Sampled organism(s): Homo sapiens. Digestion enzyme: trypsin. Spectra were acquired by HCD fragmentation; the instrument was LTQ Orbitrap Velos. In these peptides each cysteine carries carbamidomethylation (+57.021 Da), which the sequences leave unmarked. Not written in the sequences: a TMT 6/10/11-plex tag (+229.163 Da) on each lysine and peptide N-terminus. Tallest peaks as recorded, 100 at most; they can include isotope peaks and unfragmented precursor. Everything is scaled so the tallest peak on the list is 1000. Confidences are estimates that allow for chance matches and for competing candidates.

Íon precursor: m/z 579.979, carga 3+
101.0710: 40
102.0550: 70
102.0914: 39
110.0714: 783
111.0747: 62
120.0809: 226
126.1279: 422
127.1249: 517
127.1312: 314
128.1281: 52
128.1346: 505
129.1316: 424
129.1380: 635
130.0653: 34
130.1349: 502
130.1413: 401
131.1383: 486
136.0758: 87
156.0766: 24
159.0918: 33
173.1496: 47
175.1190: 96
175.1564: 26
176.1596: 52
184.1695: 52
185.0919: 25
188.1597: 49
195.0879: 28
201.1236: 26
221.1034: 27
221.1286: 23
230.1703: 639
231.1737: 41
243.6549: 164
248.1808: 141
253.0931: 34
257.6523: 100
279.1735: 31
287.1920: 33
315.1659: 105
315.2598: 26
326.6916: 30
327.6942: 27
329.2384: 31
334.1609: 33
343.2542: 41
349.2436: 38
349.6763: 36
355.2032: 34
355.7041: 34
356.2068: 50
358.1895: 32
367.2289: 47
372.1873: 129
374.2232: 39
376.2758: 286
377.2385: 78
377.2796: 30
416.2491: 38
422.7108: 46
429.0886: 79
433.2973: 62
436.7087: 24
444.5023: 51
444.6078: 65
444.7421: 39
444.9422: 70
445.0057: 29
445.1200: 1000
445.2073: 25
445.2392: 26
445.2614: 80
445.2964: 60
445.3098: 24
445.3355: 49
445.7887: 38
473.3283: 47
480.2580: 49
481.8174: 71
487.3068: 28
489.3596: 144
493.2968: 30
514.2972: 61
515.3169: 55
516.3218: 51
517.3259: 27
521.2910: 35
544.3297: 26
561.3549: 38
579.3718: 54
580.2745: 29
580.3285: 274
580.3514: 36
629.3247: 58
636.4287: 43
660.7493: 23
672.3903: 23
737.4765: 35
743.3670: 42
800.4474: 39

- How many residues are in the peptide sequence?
  The peptide is 10 residues long.

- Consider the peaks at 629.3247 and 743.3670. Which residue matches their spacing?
  The difference is 114.0423, which corresponds to asparagine (N), residue mass 114.0429.

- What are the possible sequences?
  FHDNEETFLK
Reliability: high, 99%

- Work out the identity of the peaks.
  y1 +K 376.2758; y2 +L 489.3596; y3 +F 636.4287; y4 +T 737.4765; b1 +F 377.2385; b2 +H 514.2972; b2++ 257.6523; b3 +D 629.3247; b3++ 315.1659; b4 +N 743.3670; b4++ 372.1873; b5++ +E 436.7087; a1 349.2436; Imm-E 102.0550; Imm-H 110.0714; Imm-F 120.0809; cleaved tag 230.1703; reporter 126.1279; reporter 127.1249; reporter 127.1312; reporter 128.1281; reporter 128.1346; reporter 129.1316; reporter 129.1380; reporter 130.1349; reporter 130.1413; reporter 131.1383; Imm-H M+1 111.0747; cleaved tag M+1 231.1737; y1 M+1 377.2796

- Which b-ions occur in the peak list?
  b1, b2, b3, b4 and b5.

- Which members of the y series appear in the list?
  y1, y2, y3 and y4.